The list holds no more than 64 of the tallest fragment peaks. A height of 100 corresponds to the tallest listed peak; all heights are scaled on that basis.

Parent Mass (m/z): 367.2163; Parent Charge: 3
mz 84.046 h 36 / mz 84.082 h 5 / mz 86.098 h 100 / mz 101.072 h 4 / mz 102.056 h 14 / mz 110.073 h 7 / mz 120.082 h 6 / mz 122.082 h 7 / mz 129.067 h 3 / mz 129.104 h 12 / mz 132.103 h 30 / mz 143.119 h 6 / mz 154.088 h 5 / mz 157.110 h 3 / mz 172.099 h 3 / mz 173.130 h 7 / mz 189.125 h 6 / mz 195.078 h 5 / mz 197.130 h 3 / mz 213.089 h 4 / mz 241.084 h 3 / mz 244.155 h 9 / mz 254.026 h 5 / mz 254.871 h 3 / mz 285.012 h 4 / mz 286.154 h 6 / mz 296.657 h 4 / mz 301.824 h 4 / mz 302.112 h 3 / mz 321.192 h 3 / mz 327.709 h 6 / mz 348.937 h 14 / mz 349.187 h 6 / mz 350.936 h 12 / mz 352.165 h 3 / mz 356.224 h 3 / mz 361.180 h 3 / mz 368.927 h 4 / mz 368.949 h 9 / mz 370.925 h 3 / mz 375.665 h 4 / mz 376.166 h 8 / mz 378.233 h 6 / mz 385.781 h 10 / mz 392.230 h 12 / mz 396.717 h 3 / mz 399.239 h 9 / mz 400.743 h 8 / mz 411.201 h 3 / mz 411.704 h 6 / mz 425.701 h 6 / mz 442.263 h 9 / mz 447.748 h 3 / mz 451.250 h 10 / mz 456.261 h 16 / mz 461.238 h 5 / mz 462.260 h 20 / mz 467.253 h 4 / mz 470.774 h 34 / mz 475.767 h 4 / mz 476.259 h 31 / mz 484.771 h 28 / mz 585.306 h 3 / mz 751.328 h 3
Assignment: REIVREQGL, 0.99
Chemical formula: C46H82N16O15; Calculated monoisotopic mass: 1098.6146 Da; Matched intensity: 50%; Bonds covered: 6 of 8; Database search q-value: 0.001; Source protein: Tricarboxylate transport protein, mitochondrial (SLC25A1, P53007); Location: 169-177; Protein's organism: Homo sapiens; Neutral mass: 1098.627 Da; Residues whose order the peaks leave open: R1-E2, V4-R5
Peak assignments: 84.046 (imm. E-H2O); 86.098 (imm. L/I); 101.072 (imm. Q); 102.056 (imm. E); 132.103 (y1); 189.125 (y2); 286.154 (b2); 327.709 (b5(2+)); 392.230 (b6(2+)); 399.239 (b3); 447.748 (b7-NH3(2+)); 456.261 (b7(2+)); 475.767 (b8-H2O(2+)); 476.259 (b8-NH3(2+)); 484.771 (b8(2+)); 585.306 (y5-NH3)

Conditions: Origin (species): Homo sapiens. The study examines how knocking out single genes of the HLA class I antigen processing and presentation machinery (B2M, TAP1, TAP2, TAPBP, IRF2, PDIA3, ERAP1, GANAB, SPPL3, CANX, CALR) in isogenic HAP1 cells changes the presented immunopeptidome compared with wild type cells. Three biological replicates per clone were immunoprecipitated for HLA-I peptides and measured by DDA and DIA, alongside shotgun proteomics. Sample details: strain: HAP1; material: cultured cells; extract: HLA class I immunopeptides (W6/32 immunoprecipitation). Enzyme: none (no digestion step). The fragmentation method was HCD, and the measurements were made on Q Exactive HF.